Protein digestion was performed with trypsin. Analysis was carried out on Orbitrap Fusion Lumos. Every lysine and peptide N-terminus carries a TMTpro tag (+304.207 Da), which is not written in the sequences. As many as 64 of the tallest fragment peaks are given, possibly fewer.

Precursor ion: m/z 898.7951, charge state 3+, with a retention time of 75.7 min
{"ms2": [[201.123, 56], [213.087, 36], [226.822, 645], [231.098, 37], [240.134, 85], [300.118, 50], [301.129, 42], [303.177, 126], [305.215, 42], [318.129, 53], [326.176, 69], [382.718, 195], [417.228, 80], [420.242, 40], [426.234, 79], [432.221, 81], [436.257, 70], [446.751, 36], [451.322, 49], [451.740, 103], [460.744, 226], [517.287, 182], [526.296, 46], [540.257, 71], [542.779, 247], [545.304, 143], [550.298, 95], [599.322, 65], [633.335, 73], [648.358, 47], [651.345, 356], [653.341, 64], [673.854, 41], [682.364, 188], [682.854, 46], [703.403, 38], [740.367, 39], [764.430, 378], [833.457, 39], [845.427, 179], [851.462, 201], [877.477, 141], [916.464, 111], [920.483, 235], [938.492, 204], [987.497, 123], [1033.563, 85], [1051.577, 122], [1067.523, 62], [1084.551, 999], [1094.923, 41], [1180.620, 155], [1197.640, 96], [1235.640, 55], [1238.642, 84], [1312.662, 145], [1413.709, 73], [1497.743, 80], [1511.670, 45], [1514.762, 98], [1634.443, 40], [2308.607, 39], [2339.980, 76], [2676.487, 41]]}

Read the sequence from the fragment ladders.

Taking the precursor at m/z 898.7951 with its charge of 3+, we get a neutral mass of 2693.363 Da.

y series, read from the C-terminus, beginning at water plus a proton (19.018):
y2 303.177: +284.159 = a gap consistent with Q + R
y3 432.221: +129.044 = E
y4 545.304: +113.083 = L/I
y5 682.364: +137.060 = H
y6 845.427: +163.063 = Y
y7 916.464: +71.037 = A
y8 987.497: +71.033 = A
y9 1084.551: +97.054 = P
y10 1197.640: +113.089 = L/I
y11 1312.662: +115.022 = D
y12 1413.709: +101.047 = T
y13 1514.762: +101.053 = T
Final y -> MH+: 1179.61 = a gap that this step does not resolve

b ions in order from the N-terminus, measured from a proton (1.007):
b1 436.257: +435.250 = M with the terminal +304.21
b2 550.298: +114.041 = N
b3 651.345: +101.047 = T
b4 764.430: +113.085 = L/I
b5 851.462: +87.032 = S
b6 938.492: +87.030 = S
b7 1051.577: +113.085 = L/I
b8 1180.620: +129.043 = E
b? 1497.743: +317.123 = a gap consistent with M + W

Result: MNTLSSLETTDLPAAYHLE(284.159 Da), incomplete where a mass is shown. L is written for L/I.

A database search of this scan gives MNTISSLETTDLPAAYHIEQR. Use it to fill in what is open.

QR accounts for the 284.159 gap (calc. 284.160).
The peptide's calculated mass is 2693.366 Da.

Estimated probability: 0.99
Assignments: 201.12 (IS internal), 213.09 (ET-H2O internal), 231.10 (ET internal), 240.13 (PAA internal), 300.12 (TTD-H2O internal), 301.13 (YH internal), 303.18 (y2), 305.22 (cleaved tag), 318.13 (TTD internal), 432.22 (y3), 436.26 (b1), 540.26 (PAAYH internal), 542.78 (y9(2+)), 545.30 (y4), 550.30 (b2), 599.32 (y10(2+)), 633.34 (b3-H2O), 651.35 (b3), 653.34 (PAAYHI internal), 682.36 (y5), 764.43 (b4), 833.46 (b5-H2O), 845.43 (y6), 851.46 (b5), 916.46 (y7), 920.48 (b6-H2O), 938.49 (b6), 987.50 (y8), 1033.56 (b7-H2O), 1051.58 (b7), 1067.52 (y9-NH3), 1084.55 (y9), 1180.62 (b8), 1197.64 (y10), 1312.66 (y11), 1413.71 (y12), 1497.74 (b11), 1514.76 (y13)